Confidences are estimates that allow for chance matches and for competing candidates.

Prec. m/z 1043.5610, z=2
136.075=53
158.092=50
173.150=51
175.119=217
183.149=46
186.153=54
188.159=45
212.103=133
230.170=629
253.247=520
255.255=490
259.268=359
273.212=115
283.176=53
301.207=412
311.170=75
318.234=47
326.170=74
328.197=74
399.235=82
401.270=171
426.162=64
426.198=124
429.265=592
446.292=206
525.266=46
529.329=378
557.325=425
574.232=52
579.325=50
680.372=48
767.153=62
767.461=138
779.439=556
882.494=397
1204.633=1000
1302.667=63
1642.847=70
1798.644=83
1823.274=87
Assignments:
- 175.119: y1+ +R
- 579.325: y5+
- 680.372: y6+ +T
- 779.439: y7+ +V
- 1204.633: y11+
- 301.207: b1+ +(tmt)-A
- 429.265: b2+ +Q
- 557.325: b3+ +Q
- 767.461: b5+ +PI
- 882.494: b6+ +D
- 158.092: y1-NH3+
- 328.197: y3-NH3+
- 399.235: y4-NH3+
- 273.212: a1+
- 401.270: a2+
- 529.329: a3+
- 212.103: int(PN)
- 311.170: int(PNV)
- 326.170: int(PID)
- 426.198: int(DPNV)
- 525.266: int(PNVDV)
- 136.075: immonium Y
- 230.170: intact tag
Candidate: (tmt)-AQQPIDPNVDVTYAGLR
Assignment confidence: 99%
Mass error: +0.8 ppm; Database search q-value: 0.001; Protein: Glycine-rich protein (KIW84_023675, A0A9D5BC28); Order not fixed by the main ion series: P4-I5, P7-D10, Y13-L16

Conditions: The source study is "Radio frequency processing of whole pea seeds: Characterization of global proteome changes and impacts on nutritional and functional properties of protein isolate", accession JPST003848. The biological source of the sample is Lathyrus oleraceus subsp. oleraceus. The sample: material: seed protein isolate. Peptides were produced with trypsin as the protease. Note that the instrument was Q Exactive.